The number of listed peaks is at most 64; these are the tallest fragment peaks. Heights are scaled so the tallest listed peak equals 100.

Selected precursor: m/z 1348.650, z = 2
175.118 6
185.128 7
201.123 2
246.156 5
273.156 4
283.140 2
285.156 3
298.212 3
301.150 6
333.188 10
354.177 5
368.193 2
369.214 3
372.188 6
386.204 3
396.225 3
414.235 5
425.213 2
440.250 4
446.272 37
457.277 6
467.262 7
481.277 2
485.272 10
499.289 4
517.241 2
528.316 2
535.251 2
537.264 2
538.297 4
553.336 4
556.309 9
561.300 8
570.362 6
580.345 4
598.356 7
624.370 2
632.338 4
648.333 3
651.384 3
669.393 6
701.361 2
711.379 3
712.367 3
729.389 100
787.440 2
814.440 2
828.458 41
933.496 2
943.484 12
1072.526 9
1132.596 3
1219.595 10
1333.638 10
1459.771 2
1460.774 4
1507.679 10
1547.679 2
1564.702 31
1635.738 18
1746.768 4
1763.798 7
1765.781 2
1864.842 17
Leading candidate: LALSGGVAYTQAGC[Propionamide]NFEDVPADLSAR
Match confidence: good, 90%
Modified residues: propionamide on C14
Elemental formula: C116H182N32O40S
Backbone bonds with an ion: 22 of 25
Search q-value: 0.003
Neutral mass: 2695.285 Da
Assigned peaks: 175.118 [y1] | 185.128 [b2] | 201.123 [internal-LS] | 246.156 [y2] | 283.140 [internal-TQA-H2O] | 285.156 [internal-GGVA] | 298.212 [b3] | 301.150 [internal-TQA] | 333.188 [y3] | 446.272 [y4] | 481.277 [b6-H2O] | 499.289 [b6] | 561.300 [y5] | 570.362 [a7] | 580.345 [b7-H2O] | 598.356 [b7] | 632.338 [y6] | 651.384 [b8-H2O] | 669.393 [b8] | 711.379 [y7-H2O] | 712.367 [y7-NH3] | 729.389 [y7] | 814.440 [b9-H2O] | 828.458 [y8] | 933.496 [b10] | 943.484 [y9] | 1072.526 [y10] | 1132.596 [b12] | 1219.595 [y11] | 1333.638 [y12] | 1507.679 [y13] | 1547.679 [y14-NH3] | 1564.702 [y14] | 1635.738 [y15] | 1746.768 [y16-NH3] | 1763.798 [y16] | 1864.842 [y17]

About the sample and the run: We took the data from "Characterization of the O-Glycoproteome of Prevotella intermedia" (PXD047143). The specimen is from Prevotella intermedia ATCC 25611 = DSM 20706. Sample conditions: strain: ATCC 25611. Proteolysis was carried out with trypsin. The mass spectrometer was Orbitrap Fusion Lumos.